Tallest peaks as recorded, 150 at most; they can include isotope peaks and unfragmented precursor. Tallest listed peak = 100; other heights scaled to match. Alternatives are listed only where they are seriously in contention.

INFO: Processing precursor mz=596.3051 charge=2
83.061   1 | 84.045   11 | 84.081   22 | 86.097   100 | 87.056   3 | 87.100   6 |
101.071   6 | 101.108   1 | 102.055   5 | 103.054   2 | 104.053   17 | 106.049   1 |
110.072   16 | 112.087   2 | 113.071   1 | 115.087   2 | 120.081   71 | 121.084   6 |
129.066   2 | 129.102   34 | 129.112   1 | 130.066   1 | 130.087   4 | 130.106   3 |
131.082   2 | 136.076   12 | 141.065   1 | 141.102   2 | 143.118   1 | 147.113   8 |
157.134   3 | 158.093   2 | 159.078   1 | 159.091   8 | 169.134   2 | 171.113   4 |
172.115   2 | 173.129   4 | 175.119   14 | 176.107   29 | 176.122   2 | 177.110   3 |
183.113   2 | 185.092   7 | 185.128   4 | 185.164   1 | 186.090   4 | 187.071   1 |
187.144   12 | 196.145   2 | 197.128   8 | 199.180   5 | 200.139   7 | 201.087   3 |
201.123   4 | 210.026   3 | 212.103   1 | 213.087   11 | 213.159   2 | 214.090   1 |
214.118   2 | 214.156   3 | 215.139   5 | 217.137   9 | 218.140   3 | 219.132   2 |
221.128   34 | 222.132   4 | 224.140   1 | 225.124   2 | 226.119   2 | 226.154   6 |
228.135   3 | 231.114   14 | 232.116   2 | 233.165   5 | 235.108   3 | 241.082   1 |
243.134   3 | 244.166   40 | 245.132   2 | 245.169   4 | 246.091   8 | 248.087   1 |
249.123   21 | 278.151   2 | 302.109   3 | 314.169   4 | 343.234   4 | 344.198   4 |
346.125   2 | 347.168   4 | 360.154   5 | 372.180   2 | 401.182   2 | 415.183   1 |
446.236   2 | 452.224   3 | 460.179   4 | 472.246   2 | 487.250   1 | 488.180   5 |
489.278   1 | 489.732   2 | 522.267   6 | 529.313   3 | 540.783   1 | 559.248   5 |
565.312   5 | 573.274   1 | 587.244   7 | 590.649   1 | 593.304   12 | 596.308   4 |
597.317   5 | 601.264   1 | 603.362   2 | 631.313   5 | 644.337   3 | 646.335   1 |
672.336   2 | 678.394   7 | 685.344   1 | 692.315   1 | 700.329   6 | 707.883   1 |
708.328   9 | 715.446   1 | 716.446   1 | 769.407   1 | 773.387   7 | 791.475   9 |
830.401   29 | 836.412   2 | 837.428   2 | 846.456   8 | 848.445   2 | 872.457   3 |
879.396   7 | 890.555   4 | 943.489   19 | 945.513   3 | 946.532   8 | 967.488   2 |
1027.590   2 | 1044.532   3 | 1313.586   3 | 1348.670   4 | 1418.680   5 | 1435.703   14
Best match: FTIGEDWVPK [0.99]
Formula: C57H82N12O16 | Calculated monoisotopic mass: 1190.5972 Da | Precursor error: -1.3 ppm | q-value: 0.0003 | Protein match: Ubiquitin carboxyl-terminal hydrolase (NEMVEDRAFT_v1g78936, A7REZ3) | Position in protein: 550-559 | Protein's organism: Nematostella vectensis | Precursor neutral mass: 1190.596 Da | Residues the ladder does not order: none
What each peak is: 147.113: y1, 244.166: y2, 343.234: y3, 529.313: y4, 644.337: y5, 773.387: y6, 830.401: y7, 943.489: y8, 472.246: y8^2+, 1044.532: y9, 249.123: b2, 129.102: y1-H2O, 130.087: y1-NH3, 226.154: y2-H2O, 231.114: b2-H2O, 344.198: b3-H2O, 221.128: a2, 596.308: precursor^2+, 143.118: internal IG-CO, 169.134: internal VP-CO, 171.113: internal IG, 187.071: internal GE, 187.144: internal TI-CO, 197.128: internal VP, 215.139: internal TI, 401.182: internal DWV, 415.183: internal IGED, 488.180: internal GEDW, 84.045: imm E-H2O, 84.081: imm K-NH3, 86.097: imm L/I, 101.108: imm K, 102.055: imm E, 120.081: imm F, 159.091: imm W, 87.100: imm L/I iso1, 121.084: imm F iso1, 222.132: a2 iso1, 232.116: b2-H2O iso1, 245.169: y2 iso1

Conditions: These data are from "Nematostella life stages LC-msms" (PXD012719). The sample was sourced from Nematostella vectensis. The peptides come from proteins digested with trypsin. MS used: Q Exactive. Fragments with a clear isotope pattern were recalculated as singly charged ions.